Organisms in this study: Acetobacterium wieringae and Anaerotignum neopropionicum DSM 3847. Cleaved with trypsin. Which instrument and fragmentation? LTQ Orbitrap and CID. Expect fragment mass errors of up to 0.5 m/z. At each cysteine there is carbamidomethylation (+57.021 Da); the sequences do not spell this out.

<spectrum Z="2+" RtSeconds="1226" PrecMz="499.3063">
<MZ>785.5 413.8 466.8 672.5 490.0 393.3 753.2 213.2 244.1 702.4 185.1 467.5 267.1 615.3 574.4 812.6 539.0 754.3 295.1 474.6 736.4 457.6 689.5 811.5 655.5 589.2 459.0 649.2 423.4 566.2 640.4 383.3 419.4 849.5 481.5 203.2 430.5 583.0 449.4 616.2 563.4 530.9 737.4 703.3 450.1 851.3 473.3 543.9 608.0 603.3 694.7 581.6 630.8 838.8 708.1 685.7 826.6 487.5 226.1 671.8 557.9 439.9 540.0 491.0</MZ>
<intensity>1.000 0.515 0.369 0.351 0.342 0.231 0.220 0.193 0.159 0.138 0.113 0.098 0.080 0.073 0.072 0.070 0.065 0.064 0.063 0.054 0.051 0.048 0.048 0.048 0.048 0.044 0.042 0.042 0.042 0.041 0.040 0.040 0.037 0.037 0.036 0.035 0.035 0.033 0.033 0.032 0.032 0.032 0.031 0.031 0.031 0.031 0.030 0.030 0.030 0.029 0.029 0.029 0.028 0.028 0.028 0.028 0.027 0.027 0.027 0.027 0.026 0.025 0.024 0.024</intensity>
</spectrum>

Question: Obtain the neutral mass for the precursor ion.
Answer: It comes to 996.598 Da, via (m/z − 1.00728) × 2.

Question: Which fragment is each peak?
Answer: 185.1 a2, 213.2 b2, 383.3 b4, 393.3 y8++, 490.0 prec-H2O++, 615.3 y6, 616.2 y6 iso1, 672.5 y7, 785.5 y8

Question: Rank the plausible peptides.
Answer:
- VIIGGNPVTK	0.99

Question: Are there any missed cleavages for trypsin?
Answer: No missed cleavages.

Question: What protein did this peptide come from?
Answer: Cobalamin-binding protein (metH_10, A0A1F2PKF8, Acetobacterium wieringae), residues 174 to 183.